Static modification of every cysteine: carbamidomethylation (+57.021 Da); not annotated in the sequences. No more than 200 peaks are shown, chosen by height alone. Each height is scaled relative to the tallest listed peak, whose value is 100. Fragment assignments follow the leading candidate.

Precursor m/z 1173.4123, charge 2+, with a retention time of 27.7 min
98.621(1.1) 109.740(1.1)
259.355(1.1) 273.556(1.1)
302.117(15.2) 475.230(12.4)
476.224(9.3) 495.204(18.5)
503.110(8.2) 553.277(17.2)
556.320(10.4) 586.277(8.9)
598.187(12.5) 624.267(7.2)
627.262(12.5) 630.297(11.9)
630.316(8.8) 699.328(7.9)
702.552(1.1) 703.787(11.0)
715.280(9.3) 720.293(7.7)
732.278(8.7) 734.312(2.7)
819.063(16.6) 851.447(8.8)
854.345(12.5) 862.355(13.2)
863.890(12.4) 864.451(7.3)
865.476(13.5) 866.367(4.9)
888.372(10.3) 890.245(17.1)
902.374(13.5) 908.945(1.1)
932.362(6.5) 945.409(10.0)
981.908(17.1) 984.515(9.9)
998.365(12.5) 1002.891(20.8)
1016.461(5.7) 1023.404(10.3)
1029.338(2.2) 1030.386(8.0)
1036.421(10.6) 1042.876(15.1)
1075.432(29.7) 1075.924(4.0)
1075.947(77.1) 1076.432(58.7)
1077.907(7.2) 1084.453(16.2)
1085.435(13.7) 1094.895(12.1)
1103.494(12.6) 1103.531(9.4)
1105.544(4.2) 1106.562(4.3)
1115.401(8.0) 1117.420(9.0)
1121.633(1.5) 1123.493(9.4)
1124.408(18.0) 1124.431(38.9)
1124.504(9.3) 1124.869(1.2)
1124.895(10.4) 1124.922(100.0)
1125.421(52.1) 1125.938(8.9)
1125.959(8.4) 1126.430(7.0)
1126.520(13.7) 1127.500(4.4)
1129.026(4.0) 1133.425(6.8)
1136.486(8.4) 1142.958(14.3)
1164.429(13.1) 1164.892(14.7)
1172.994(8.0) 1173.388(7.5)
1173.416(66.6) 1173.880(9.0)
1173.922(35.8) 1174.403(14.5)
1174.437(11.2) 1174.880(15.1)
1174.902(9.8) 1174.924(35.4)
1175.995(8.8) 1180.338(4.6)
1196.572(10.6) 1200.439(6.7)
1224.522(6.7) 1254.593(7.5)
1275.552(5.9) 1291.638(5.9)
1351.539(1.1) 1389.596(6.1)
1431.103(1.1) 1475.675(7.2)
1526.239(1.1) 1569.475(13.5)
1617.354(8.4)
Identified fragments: 475.230 y5, 630.297 b5, 715.280 y7-H2O, 862.355 y8, 888.372 b7, 1029.338 y9, 1124.431 prec-H3PO4 2+, 1164.429 prec-H2O 2+, 1164.892 prec-NH3 2+, 1569.475 y13-H2O
Top hit: RIACEEEFS(ph)DS(ph)EEEGEGGR
How sure: probable
PTMs: phosphorylation on S9 and phosphorylation on S11 | Chemical formula: C86H134N26O45P2S | Matched intensity: 10% | Bond coverage: 5 of 18 | Protein: Histone deacetylase 1 (HDAC1, Q13547) | Taxon: Homo sapiens | Precursor neutral mass: 2344.810 Da | Stretches of unproven order: R1-E5, F8-D10, G15-R19

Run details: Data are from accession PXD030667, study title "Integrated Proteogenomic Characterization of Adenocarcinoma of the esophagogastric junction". The sample under study is from Homo sapiens. Protease used: trypsin. The spectra were recorded on autoflex.